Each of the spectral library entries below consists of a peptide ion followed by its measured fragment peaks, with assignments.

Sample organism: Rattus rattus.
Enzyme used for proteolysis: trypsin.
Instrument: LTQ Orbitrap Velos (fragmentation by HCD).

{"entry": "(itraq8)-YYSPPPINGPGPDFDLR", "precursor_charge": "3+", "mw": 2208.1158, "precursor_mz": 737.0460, "mass_to_charge": [126.055, 127.087, 136.076, 139.087, 141.094, 143.101, 145.104, 145.107, 147.109, 155.082, 156.113, 157.098, 158.092, 167.118, 175.119, 183.149, 185.092, 195.113, 201.184, 203.184, 211.145, 213.087, 219.195, 224.103, 231.098, 233.092, 252.098, 270.108, 271.177, 275.142, 288.203, 305.209, 325.187, 350.683, 360.158, 367.162, 377.255, 385.211, 396.155, 399.209, 403.231, 405.249, 408.214, 422.240, 429.089, 440.278, 445.120, 468.273, 475.183, 479.261, 550.299, 603.342, 629.256, 631.336, 665.325, 690.372, 700.358, 718.369, 762.379, 819.401, 916.451, 973.473, 1070.491, 1087.518], "I": [6, 8, 19, 4, 7, 5, 6, 6, 6, 8, 4, 3, 5, 4, 25, 10, 3, 7, 11, 6, 4, 7, 5, 4, 3, 7, 3, 4, 8, 3, 100, 11, 4, 19, 3, 6, 4, 9, 5, 5, 3, 3, 3, 6, 5, 16, 40, 60, 10, 4, 16, 11, 4, 22, 7, 9, 73, 37, 9, 17, 12, 8, 6, 6], "assignment": ["", "int GP-CO", "immonium Y", "", "", "", "", "", "", "int GP", "", "int SP-CO", "y(1)-NH3", "int PP-CO", "y(1)", "int PI-CO", "int SP", "int PP", "", "", "int PI", "int PD", "", "", "", "", "", "int GPD", "y(2)-NH3", "", "y(2)", "cleaved tag", "int PIN", "", "int PDF", "int PGPD", "", "", "", "", "y(3)", "int PPPI", "", "int PPIN", "", "a(1)", "", "b(1)", "int PDFD", "int PPING", "y(4)", "a(2)", "int PGPDFD", "b(2)", "y(5)", "a(3)", "b(3)-H2O", "b(3)", "y(6)", "y(7)", "y(8)", "y(9)", "y(10)-NH3", "y(10)"]}
Probability: 99%

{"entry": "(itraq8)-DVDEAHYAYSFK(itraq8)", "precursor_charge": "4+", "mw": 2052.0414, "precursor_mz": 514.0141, "mass_to_charge": [110.071, 111.596, 128.215, 133.710, 136.075, 137.069, 140.459, 141.339, 145.109, 145.201, 146.208, 151.732, 153.106, 174.334, 201.184, 203.182, 207.111, 219.192, 252.063, 279.038, 280.437, 285.207, 298.028, 354.155, 370.543, 420.234, 444.719, 445.119, 445.802, 450.309, 451.315, 452.328, 472.240, 485.737, 486.237, 522.163, 553.766, 567.275, 567.769, 568.262, 598.380, 603.286, 634.328, 677.042, 718.828, 719.324, 728.330, 763.367, 834.409, 1027.487, 1531.872], "I": [24, 1, 1, 1, 12, 2, 1, 1, 1, 1, 1, 1, 3, 1, 6, 2, 5, 2, 1, 1, 1, 1, 2, 2, 1, 11, 100, 4, 1, 3, 20, 2, 10, 2, 33, 2, 2, 2, 13, 1, 4, 13, 6, 1, 2, 5, 3, 8, 25, 2, 2], "assignment": ["immonium H", "", "", "", "immonium Y", "", "", "", "", "", "", "", "", "", "", "", "", "", "", "", "", "", "", "", "", "b(1)", "", "", "", "", "y(1)", "", "", "", "b(6)(2+)", "", "", "", "b(7)(2+)", "b(7)(2+) iso1", "y(2)", "b(8)(2+)", "b(3)", "", "", "b(10)-H2O(2+)", "b(10)(2+)", "b(4)", "b(5)", "", ""]}
Probability: 99%

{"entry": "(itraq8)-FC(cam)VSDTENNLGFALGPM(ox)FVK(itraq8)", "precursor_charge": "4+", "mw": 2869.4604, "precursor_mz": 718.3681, "mass_to_charge": [102.055, 110.072, 133.043, 136.076, 139.087, 141.094, 143.101, 145.102, 147.110, 149.117, 177.103, 181.098, 201.185, 203.184, 205.098, 205.191, 219.195, 221.195, 223.202, 229.095, 238.119, 245.096, 276.136, 286.104, 302.118, 305.211, 392.165, 424.285, 439.277, 445.120, 449.190, 451.316, 452.279, 471.274, 521.303, 550.386, 563.264, 581.822, 584.311, 612.311, 617.342, 620.292, 668.796, 677.302, 677.803, 683.389, 686.316, 697.455, 711.381, 733.849, 734.347, 742.854, 762.852, 780.413, 798.412, 844.491, 877.544, 913.438, 934.568, 941.548, 996.467, 998.569, 1014.483, 1143.533], "I": [7, 10, 7, 7, 6, 8, 10, 11, 8, 6, 8, 7, 23, 13, 19, 8, 24, 12, 10, 8, 5, 21, 21, 7, 11, 14, 6, 10, 11, 16, 6, 100, 46, 27, 17, 47, 6, 8, 6, 38, 10, 6, 7, 8, 12, 8, 7, 46, 39, 6, 7, 7, 6, 6, 14, 6, 11, 29, 14, 10, 6, 12, 8, 10], "assignment": ["immonium E", "", "immonium C(cam)", "", "", "", "", "", "", "", "int GF-CO", "", "", "", "int GF", "", "", "", "", "int NN", "", "int PM(ox)", "int GFA", "", "int GPM(ox)", "cleaved tag", "int PM(ox)F", "a(1)", "y(5)-CH4SO(2+)", "", "int GPM(ox)F", "y(1)", "b(1)", "y(5)(2+)", "", "y(2)", "", "", "a(2)", "b(2)", "", "", "", "", "", "a(3)", "", "y(3)", "b(3)", "", "", "", "", "", "b(4)", "y(4)", "y(5)-CH4SO", "b(5)", "y(6)-CH4SO", "y(5)", "b(6)-H2O", "y(6)", "b(6)", "b(7)"]}
Probability: 99%